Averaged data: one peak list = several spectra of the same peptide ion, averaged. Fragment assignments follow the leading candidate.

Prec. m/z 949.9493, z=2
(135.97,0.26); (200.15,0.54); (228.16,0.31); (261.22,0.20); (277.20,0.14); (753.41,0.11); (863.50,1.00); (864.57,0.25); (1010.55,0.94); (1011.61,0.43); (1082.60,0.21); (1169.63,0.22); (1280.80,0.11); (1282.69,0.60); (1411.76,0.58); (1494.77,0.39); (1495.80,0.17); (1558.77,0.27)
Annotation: a2 200.15, b2 228.16, y8 863.50, y8 isotope 864.57, y9 1010.55, y9 isotope 1011.61, y12 1282.69, y13 1411.76, y14 1558.77
Sequence: NLLM[+15.9949]ENSAFGTNSELSR
Estimated confidence: good
PTMs: oxidation on M4
Molecular formula: C78H127N23O30S
Calculated mass: 1897.8840 Da
Matched intensity: 73%
Cleavages seen: 6 of 16

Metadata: Species of origin: Zea mays. Fragmentation: HCD. Expect fragment mass errors of up to 0.5 m/z.